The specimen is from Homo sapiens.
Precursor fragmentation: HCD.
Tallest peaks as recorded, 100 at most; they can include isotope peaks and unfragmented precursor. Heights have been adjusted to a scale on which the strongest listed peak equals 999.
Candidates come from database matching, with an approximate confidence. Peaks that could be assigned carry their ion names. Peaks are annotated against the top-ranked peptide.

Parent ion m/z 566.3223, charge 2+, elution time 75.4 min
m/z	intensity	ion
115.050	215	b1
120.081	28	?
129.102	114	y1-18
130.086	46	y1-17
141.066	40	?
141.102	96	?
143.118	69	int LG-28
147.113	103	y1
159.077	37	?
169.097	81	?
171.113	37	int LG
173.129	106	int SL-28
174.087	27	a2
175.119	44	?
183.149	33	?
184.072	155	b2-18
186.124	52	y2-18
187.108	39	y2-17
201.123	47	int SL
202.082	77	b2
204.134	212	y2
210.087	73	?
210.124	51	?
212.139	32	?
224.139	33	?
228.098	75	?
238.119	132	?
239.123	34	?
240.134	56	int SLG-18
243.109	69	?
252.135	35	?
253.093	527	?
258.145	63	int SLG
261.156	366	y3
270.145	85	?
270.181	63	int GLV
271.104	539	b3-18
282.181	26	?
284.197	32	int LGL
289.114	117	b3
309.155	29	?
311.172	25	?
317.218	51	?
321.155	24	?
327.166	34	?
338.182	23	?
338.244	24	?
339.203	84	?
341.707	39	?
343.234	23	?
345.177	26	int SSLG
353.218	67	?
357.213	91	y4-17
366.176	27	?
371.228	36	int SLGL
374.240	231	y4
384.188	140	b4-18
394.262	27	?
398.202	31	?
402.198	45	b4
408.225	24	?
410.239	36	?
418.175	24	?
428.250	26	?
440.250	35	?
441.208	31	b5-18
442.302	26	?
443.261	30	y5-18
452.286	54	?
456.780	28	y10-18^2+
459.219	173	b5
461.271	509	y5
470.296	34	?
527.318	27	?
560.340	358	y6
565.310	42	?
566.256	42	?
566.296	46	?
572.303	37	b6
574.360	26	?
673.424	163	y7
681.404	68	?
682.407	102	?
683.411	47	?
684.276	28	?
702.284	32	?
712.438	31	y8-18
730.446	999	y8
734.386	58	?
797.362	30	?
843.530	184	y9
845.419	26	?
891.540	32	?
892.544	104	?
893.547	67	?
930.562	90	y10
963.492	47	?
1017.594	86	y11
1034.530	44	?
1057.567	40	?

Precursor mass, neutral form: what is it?
Applying (m/z − 1.00728) × 2 yields 1130.630 Da.

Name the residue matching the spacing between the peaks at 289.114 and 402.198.
The spacing comes out at 113.084. That corresponds to leucine or isoleucine (L/I), residue mass 113.084.

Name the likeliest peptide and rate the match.
1. (+43.01)-ASSLGLVSLGGK (secure, 99%)

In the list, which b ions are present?
b1, b2, b3, b4, b5 and b6.

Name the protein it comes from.
Serpin H1 (SERPINH1, P50454), residues 75 to 86.